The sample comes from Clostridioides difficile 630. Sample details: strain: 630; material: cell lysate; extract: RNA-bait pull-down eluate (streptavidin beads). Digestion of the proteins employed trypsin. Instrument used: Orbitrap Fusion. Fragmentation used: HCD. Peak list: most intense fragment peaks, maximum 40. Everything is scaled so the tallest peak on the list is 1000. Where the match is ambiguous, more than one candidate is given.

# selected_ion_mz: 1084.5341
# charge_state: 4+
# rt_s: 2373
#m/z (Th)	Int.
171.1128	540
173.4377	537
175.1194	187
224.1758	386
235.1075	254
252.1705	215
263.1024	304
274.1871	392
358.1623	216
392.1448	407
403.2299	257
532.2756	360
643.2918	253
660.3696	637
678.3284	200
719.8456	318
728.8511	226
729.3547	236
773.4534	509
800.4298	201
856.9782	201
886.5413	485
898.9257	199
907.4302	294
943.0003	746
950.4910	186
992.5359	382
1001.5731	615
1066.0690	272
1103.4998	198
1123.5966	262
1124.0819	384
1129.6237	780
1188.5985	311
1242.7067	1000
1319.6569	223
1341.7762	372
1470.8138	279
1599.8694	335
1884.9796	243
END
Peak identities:
- y10, 1242.71
- y9, 1129.62
- y16(2+), 943.00
- y5, 660.37
- y8, 1001.57
- y6, 773.45
- y7, 886.54
- EDF internal, 392.14
- y2, 274.19
- y17(2+), 992.54
- y11, 1341.78
- y4, 532.28
- y13, 1599.87
- b12-H2O(2+), 719.85
- DF internal, 263.10
- b15(2+), 907.43
- y12, 1470.81
- y18(2+), 1066.07
- y19(2+), 1123.60
- y3, 403.23
- DF-CO internal, 235.11
- y16, 1884.98
- b12(2+) 13C, 729.35
- b12(2+), 728.85
- LED internal, 358.16
- b2-H2O, 252.17
- y14(2+), 856.98
- y13(2+), 800.43
- b11(2+), 678.33
- b15-NH3(2+), 898.93
- y1, 175.12
- b8, 950.49
Proposed sequence: (ac)-VKEETLAHFEETLEDFEDFVGDIEEVLQDIIKEEVR
Match confidence: more likely than not, 80%